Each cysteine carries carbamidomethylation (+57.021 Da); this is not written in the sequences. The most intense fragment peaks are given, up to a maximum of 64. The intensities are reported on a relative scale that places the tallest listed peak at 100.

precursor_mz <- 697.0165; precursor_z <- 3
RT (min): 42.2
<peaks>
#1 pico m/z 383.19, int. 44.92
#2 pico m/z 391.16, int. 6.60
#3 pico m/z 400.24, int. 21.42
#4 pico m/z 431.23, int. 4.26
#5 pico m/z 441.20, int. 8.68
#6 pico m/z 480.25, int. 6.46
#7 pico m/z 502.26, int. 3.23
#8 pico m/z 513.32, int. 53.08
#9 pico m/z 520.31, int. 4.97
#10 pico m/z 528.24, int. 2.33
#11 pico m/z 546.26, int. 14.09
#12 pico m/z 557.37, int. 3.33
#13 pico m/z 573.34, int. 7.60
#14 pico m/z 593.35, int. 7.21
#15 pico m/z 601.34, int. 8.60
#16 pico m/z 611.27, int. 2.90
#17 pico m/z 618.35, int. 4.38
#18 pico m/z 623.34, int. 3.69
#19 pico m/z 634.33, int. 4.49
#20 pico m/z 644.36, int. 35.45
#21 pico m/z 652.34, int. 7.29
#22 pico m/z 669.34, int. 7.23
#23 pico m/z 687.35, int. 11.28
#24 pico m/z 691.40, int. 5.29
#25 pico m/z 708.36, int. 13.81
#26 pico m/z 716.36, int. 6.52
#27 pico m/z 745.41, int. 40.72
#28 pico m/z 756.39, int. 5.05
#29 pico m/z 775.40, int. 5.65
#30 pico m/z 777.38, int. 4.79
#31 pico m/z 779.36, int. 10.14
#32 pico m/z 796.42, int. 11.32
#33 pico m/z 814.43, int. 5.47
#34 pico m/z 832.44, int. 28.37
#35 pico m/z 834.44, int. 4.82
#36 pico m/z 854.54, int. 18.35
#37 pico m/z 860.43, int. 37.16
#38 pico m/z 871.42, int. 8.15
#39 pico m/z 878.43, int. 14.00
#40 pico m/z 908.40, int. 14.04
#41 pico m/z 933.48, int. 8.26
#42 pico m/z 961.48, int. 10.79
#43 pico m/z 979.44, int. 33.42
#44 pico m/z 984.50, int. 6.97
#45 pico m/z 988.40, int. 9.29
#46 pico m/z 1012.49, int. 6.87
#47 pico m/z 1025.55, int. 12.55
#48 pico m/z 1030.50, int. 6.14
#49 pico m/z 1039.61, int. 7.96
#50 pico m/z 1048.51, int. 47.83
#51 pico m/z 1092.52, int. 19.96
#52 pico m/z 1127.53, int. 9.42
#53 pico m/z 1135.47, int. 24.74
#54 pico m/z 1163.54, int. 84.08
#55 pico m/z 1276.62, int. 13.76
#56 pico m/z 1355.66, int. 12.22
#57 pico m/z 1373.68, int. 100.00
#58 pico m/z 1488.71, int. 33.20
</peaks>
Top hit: GIYPAVDPLDS[+27.9949]TSTMLQPR (45%); else GIYPAVDPLDST[+27.9949]STMLQPR (25%); else GIYPAVDPLDSTS[+27.9949]TMLQPR (15%)
Localization is not certain.
Protein: ATP synthase subunit beta, chloroplastic (atpB, P19366)
Species: Arabidopsis thaliana
Observed mass: 2088.028 Da
Fragment ions, assuming the first:
y4 513.32
y5 644.36
y6 745.41
y7 832.44
y8 933.48
y9 1048.51
y10 1163.54
y11 1276.62
y12 1373.68
y12(2+) 687.35
y13 1488.71
y16(2+) 878.43
b4 431.23
b6 601.34
b7 716.36
y7-H2O 814.43
y9-H2O 1030.50
y12-H2O 1355.66
a6 573.34
DPLD internal 441.20

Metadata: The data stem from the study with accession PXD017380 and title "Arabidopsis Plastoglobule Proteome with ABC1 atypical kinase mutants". Species: Arabidopsis thaliana. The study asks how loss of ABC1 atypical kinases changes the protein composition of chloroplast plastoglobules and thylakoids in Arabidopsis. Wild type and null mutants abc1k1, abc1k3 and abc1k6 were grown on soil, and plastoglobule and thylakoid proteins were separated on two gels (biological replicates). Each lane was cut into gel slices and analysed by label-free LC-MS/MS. Sample conditions: strain: Col-0; time: 2.5 weeks growth; medium: soil, 16 hour photoperiod. The proteins had been digested by trypsin. Acquired on Q Exactive.